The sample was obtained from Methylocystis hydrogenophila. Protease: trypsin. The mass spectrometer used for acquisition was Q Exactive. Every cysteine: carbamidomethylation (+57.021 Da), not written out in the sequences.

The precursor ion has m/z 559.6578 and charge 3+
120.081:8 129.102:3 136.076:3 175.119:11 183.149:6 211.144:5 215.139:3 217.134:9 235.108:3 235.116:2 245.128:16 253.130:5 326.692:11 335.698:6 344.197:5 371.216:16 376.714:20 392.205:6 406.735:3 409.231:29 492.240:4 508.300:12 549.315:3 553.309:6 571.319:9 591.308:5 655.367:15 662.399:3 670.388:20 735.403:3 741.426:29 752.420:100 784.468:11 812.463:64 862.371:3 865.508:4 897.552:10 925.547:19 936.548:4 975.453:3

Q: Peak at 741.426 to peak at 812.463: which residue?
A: Observed 71.037, residue mass 71.037, matched to alanine (A).

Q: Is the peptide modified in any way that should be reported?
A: No, none.

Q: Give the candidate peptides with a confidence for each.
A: RVDVTVAALPFVPHR
Match confidence: very strong

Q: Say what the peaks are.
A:
120.08	b2-NH3^2
175.12	y1
183.15	int(LP-CO)
211.14	int(LP)
217.13	int(PF-CO)
245.13	int(PF)
326.69	b6-H2O^2
335.70	b6^2
344.20	int(PFV)
371.22	b7^2
376.71	y6^2
392.21	y3-NH3
406.74	b8^2
409.23	y3
508.30	y4
553.31	b5-H2O
571.32	b5
655.37	y5
670.39	b6
741.43	b7
752.42	y6
784.47	a8
812.46	b8
865.51	y7
897.55	a9
925.55	b9
936.55	y8

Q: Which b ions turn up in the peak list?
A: b5, b6, b7, b8 and b9.

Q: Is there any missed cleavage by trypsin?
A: 1, namely after R1.